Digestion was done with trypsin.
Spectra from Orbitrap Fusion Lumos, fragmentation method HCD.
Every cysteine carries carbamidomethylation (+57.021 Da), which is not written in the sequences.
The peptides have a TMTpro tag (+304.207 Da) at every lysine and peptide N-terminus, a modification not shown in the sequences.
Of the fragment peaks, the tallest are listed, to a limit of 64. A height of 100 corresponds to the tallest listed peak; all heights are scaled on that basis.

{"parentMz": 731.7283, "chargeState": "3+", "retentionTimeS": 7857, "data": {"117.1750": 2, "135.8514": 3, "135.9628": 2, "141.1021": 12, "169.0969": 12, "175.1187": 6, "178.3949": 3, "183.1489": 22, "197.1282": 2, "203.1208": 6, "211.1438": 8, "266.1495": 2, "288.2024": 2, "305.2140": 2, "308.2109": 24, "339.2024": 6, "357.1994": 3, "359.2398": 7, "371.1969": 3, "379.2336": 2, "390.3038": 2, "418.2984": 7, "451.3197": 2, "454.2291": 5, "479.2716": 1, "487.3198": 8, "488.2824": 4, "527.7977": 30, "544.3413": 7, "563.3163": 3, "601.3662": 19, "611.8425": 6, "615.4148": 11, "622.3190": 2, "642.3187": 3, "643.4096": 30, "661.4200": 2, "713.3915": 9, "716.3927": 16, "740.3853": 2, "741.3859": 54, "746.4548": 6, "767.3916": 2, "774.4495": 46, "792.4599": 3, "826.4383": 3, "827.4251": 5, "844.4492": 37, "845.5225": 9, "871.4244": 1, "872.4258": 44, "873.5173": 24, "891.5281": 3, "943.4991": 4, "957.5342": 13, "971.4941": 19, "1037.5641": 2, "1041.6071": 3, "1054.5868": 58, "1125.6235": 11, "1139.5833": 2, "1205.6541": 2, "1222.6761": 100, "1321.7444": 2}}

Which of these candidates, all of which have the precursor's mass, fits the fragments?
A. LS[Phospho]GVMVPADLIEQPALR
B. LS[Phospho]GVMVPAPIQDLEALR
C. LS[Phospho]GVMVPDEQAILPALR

Answer: B
b and y ions matched: 18 for A, 22 for B and 13 for C.

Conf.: almost certain
Peak annotations: 141.1021 PA-CO internal; 169.0969 PA internal; 175.1187 y_1; 183.1489 PI-CO internal; 197.1282 VP internal; 211.1438 PI internal; 266.1495 PAP internal; 288.2024 y_2; 305.2140 intact tag; 339.2024 PIQ internal; 359.2398 y_3; 379.2336 PAPI internal; 390.3038 a_1; 418.2984 b_1; 454.2291 PIQD internal; 479.2716 y_8(2+); 487.3198 b_2-H3PO4; 488.2824 y_4; 527.7977 y_9(2+); 544.3413 b_3-H3PO4; 563.3163 y_10(2+); 601.3662 y_5; 611.8425 y_11(2+); 622.3190 PAPIQD internal; 642.3187 b_3; 643.4096 b_4-H3PO4; 713.3915 a_4; 716.3927 y_6; 741.3859 b_4; 774.4495 b_5-H3PO4; 826.4383 y_7-H2O; 827.4251 y_7-NH3; 844.4492 y_7; 872.4258 b_5; 873.5173 b_6-H3PO4; 943.4991 a_6; 957.5342 y_8; 971.4941 b_6; 1037.5641 y_9-NH3; 1041.6071 b_8-H3PO4; 1054.5868 y_9; 1125.6235 y_10; 1139.5833 b_8; 1205.6541 y_11-NH3; 1222.6761 y_11; 1321.7444 y_12